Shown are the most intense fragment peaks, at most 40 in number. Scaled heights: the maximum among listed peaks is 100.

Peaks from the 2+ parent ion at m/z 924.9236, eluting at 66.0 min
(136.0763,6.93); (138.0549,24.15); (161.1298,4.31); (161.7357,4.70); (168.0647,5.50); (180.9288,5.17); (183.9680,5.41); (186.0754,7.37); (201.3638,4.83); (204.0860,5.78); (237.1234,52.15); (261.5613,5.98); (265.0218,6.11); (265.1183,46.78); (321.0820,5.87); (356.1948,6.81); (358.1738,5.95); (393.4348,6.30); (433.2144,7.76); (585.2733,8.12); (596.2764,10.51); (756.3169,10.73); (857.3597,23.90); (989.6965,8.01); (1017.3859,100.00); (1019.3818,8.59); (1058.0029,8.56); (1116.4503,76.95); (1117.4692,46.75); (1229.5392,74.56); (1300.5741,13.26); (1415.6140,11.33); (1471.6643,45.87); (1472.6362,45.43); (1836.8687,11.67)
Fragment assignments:
433.2144,y5
596.2764,y6
756.3169,y7
857.3597,y8
1017.3859,y9
1116.4503,y10
1229.5392,y11
1300.5741,y12
265.1183,b2
237.1234,a2
356.1948,internal-LGNA
136.0763,immonium Y
Putative peptide: TYLGNALVC(+57.02)TC(+57.02)YGGSRG (confidence 99%)
Calculated monoisotopic mass: 1847.8295 Da
Error: +1.7 ppm
Cleavages seen: 9 of 16

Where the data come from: The biological material was derived from Homo sapiens. Sample conditions: material: extracellular vesicles from monocyte-derived macrophages. Fragmentation: HCD.